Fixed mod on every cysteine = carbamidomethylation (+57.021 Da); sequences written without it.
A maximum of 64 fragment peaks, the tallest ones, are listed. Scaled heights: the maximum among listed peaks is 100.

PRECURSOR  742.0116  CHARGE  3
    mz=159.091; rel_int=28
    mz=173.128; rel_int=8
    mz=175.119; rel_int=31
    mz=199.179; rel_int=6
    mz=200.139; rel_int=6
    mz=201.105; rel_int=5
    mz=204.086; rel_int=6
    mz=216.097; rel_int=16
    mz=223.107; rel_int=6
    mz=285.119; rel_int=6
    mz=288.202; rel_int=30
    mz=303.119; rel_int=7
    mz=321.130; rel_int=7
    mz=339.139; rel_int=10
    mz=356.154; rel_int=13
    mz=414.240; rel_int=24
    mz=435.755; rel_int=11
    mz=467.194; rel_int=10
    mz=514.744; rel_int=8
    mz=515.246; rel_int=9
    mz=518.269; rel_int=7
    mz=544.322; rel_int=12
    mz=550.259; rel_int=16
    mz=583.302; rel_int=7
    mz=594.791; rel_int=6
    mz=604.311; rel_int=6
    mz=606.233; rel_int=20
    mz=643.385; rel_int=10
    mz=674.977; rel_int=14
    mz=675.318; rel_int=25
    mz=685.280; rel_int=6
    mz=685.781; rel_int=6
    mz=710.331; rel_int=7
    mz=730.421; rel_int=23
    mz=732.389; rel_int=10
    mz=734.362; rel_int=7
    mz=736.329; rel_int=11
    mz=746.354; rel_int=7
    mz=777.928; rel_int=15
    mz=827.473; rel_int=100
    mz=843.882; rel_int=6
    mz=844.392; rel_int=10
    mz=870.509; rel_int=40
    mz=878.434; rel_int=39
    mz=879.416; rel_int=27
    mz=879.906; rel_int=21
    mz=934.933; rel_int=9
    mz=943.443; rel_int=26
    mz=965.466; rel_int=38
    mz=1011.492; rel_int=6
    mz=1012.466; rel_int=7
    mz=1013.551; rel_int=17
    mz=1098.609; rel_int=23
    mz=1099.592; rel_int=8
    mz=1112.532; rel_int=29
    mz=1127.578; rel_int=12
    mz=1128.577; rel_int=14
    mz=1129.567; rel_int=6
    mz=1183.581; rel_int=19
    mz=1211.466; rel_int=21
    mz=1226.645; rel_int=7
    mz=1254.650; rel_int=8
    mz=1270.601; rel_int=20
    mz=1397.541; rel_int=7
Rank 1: NSHQATGQSYDWPSVQQIR with a sodium ion in place of a proton (+21.982 Da) (unlocalised)
Match confidence: good
Fragment matches: 159.091 [imm(W)], 175.119 [y1], 216.097 [internal QS], 288.202 [y2], 321.130 [b3-H2O], 339.139 [b3], 414.240 [y7++], 467.194 [b4], 544.322 [y4], 606.233 [b11++], 643.385 [y5], 730.421 [y6], 736.329 [parent-NH3+++], 827.473 [y7], 843.882 [y14++], 844.392 [y14++ iso1], 879.416 [y15++], 934.933 [y16-NH3++], 943.443 [y16++], 1013.551 [y8], 1211.466 [b11], 1397.541 [b12]

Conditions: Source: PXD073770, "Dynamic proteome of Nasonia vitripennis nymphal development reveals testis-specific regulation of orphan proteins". The sample under study is from Nasonia vitripennis. Digestion protease: trypsin. Analysis was carried out on Q Exactive HF.